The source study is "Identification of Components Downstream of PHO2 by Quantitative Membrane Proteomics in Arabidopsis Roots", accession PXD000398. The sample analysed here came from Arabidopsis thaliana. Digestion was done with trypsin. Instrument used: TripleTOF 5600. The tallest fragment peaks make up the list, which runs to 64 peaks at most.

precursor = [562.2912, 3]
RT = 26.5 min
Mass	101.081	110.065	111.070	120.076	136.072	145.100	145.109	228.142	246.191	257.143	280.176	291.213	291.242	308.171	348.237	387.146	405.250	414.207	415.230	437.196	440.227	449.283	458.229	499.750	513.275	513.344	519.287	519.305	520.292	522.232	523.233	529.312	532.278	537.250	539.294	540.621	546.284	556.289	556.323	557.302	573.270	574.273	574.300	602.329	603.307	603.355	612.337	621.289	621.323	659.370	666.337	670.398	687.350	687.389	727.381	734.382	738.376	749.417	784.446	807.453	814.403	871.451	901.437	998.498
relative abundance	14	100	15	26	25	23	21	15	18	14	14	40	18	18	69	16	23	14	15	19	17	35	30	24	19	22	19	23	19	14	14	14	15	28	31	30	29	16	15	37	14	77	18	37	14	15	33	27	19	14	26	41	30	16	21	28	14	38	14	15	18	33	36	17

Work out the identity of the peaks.
* 291.21 = y1
* 348.24 = y2
* 449.28 = y3
* 612.34 = y4
* 727.38 = y5
* 814.40 = y6
* 901.44 = y7
* 998.50 = y8
* 499.75 = y8 2+
* 556.29 = y9 2+
* 308.17 = b1
* 574.27 = b3
* 687.35 = b4
* 871.45 = b6
* 537.25 = b8 2+
* 280.18 = a1
* 546.28 = a3
* 145.11 = tag ion

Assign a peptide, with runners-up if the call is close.
* (+144.10)-YEHLPSSDYTGK(+144.10) - 99%

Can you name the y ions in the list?
y1, y2, y3, y4, y5, y6, y7, y8 and y9.

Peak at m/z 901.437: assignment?
You are looking at y7 at m/z 901.437, which corresponds to the last 7 residues (SSDYTGK), charge 1+.

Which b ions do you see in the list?
b1, b3, b4, b6 and b8.

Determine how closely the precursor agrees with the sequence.
The error is +10.1 ppm relative to the theoretical m/z of 562.2855.